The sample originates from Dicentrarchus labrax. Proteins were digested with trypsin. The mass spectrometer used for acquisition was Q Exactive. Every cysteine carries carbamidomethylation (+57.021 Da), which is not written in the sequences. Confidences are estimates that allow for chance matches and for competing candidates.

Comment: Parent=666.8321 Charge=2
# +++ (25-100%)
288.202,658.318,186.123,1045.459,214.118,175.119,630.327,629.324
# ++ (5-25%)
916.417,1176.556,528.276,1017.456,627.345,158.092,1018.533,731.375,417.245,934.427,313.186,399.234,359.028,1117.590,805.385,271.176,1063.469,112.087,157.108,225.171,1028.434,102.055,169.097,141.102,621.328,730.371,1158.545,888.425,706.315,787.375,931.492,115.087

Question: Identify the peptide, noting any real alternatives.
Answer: RLEEVCEELR
Est. probability: 0.99

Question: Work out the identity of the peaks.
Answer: y1 (175.119), y2 (288.202), y3 (417.245), y5 (706.315), y6 (805.385), y7 (934.427), y8 (1063.469), y9 (1176.556), b3 (399.234), b4 (528.276), b5 (627.345), b6 (787.375), b7 (916.417), b8 (1045.459), b9 (1158.545), y1-H2O (157.108), y1-NH3 (158.092), y2-NH3 (271.176), b8-NH3 (1028.434), a7 (888.425), p-NH3++ (658.318), imm(E) (102.055), imm(R-NH3) (112.087)

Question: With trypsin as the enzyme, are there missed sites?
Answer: The number of missed sites is 1: after R1.

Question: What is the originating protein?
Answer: Ribosome binding protein 1a (A0A8C4DB07), residues 597 to 606; number of other genes with the same peptide: 1.